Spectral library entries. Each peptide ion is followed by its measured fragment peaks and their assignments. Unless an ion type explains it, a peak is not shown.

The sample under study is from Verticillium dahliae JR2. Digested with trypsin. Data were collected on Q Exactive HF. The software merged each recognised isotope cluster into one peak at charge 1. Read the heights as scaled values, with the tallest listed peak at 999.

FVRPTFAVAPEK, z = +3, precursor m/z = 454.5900
819.452 -> I=290 b7
791.457 -> I=145 a7
748.415 -> I=297 b6
720.421 -> I=273 a6
614.355 -> I=157 y6
601.348 -> I=400 b5
583.340 -> I=103 b5-18
573.352 -> I=128 a5
543.314 -> I=148 y5
444.247 -> I=325 y4
403.245 -> I=94 b3
373.209 -> I=805 y3
276.156 -> I=102 y2
258.145 -> I=134 y2-18
227.102 -> I=197 PE internal
219.149 -> I=144 a2
199.109 -> I=127 PT internal
171.113 -> I=112 AV internal
147.113 -> I=258 y1
143.118 -> I=272 AV-28 internal
130.087 -> I=163 y1-17
129.103 -> I=361 y1-18
120.081 -> I=999 imm F
Certainty: 99%

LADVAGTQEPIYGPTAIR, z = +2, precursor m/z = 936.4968
1473.767 -> I=357 y14
1402.732 -> I=548 y13
1384.709 -> I=94 y13-18
1345.710 -> I=173 y12
1244.656 -> I=233 y11
1227.632 -> I=56 y11-17
1226.650 -> I=17 y11-18
1116.610 -> I=198 y10
1098.592 -> I=21 y10-18
987.563 -> I=999 y9
867.419 -> I=19 b9-18
777.426 -> I=146 y7
756.387 -> I=16 b8
628.329 -> I=22 b7
614.363 -> I=220 y6
610.318 -> I=30 b7-18
557.345 -> I=67 y5
470.260 -> I=69 b5
442.266 -> I=21 a5
399.223 -> I=69 b4
359.241 -> I=19 y3
357.178 -> I=80 ADVA internal
300.155 -> I=382 b3
286.139 -> I=117 ADV internal
258.110 -> I=36 QE internal
230.114 -> I=16 TQ internal
215.103 -> I=33 DV internal
212.103 -> I=17 TQ-18 internal
187.108 -> I=63 DV-28 internal
185.129 -> I=97 b2
175.119 -> I=52 y1
171.113 -> I=18 VA internal
157.134 -> I=54 a2
Certainty: 99%

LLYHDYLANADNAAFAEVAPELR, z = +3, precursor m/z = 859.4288
1289.608 -> I=123 b11
1103.571 -> I=338 b9
1102.600 -> I=325 y10
1031.555 -> I=999 y9
989.500 -> I=446 b8
918.465 -> I=241 b7
884.484 -> I=858 y8
813.450 -> I=663 y7
805.383 -> I=176 b6
684.406 -> I=438 y6
585.336 -> I=552 y5
514.297 -> I=545 y4
497.275 -> I=78 y4-17
340.185 -> I=48 PEL internal
301.115 -> I=57 NAD internal
288.203 -> I=266 y2
257.127 -> I=50 ANA internal
227.175 -> I=55 b2
219.112 -> I=63 AF internal
191.119 -> I=60 AF-28 internal
186.089 -> I=106 AN internal
Certainty: 99%

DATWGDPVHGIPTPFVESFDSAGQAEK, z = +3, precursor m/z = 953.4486
1347.624 -> I=221 b13
1329.596 -> I=89 b13-18
1267.578 -> I=122 y12
1168.507 -> I=599 y11
1149.527 -> I=999 b11
1121.540 -> I=132 a11
1039.462 -> I=747 y10
1036.445 -> I=90 b10
979.416 -> I=61 b9
805.366 -> I=551 y8
690.341 -> I=421 y7
603.301 -> I=65 y6
532.273 -> I=260 y5
473.236 -> I=91 PFVE internal
359.132 -> I=55 WGD internal
347.193 -> I=97 y3
344.197 -> I=102 PFV internal
288.124 -> I=64 b3
270.109 -> I=72 b3-18
245.129 -> I=374 PF internal
217.134 -> I=367 PF-28 internal
Certainty: 99%